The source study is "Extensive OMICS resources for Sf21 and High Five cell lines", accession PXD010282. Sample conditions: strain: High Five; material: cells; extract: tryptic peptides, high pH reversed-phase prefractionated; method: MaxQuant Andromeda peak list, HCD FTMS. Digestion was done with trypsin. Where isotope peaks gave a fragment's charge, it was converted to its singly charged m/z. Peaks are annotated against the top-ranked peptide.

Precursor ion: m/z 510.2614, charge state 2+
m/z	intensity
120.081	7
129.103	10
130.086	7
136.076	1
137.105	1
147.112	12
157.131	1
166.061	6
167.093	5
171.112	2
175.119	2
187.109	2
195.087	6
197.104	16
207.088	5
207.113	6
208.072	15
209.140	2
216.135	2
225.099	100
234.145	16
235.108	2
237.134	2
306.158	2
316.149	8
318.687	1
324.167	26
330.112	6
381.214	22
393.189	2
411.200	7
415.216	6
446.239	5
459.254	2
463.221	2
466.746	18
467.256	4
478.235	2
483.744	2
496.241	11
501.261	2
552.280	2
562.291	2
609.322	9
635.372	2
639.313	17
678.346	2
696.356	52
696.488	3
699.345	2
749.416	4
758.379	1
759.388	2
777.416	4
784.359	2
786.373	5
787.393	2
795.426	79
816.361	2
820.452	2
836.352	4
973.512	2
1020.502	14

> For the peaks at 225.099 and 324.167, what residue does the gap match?
The gap amounts to 99.068; the matching residue is valine (V) at residue mass 99.068.

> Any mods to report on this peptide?
Nope.

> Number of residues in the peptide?
The peptide has 9 residues.

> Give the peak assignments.
  120.081 imm. F
  129.103 y1-H2O
  130.086 y1-NH3
  147.112 y1
  187.109 int(VS)
  197.104 a2
  207.088 b2-H2O
  207.113 int(FS-CO)
  209.140 int(HV-CO)
  216.135 y2-H2O
  225.099 b2
  234.145 y2
  235.108 int(FS)
  237.134 int(HV)
  306.158 b3-H2O
  316.149 int(SLD)
  324.167 b3
  381.214 y3
  393.189 b4-H2O
  411.200 b4
  415.216 int(VSLD)
  463.221 int(SLDF)
  466.746 y8²⁺
  478.235 y4-H2O
  496.241 y4
  501.261 precursor-H2O²⁺
  609.322 y5
  639.313 b6
  678.346 y6-H2O
  696.356 y6
  758.379 a7
  777.416 y7-H2O
  786.373 b7
  795.426 y7

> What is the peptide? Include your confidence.
SHVSLDFSK (0.99)

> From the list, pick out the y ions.
y1, y2, y3, y4, y5, y6, y7 and y8.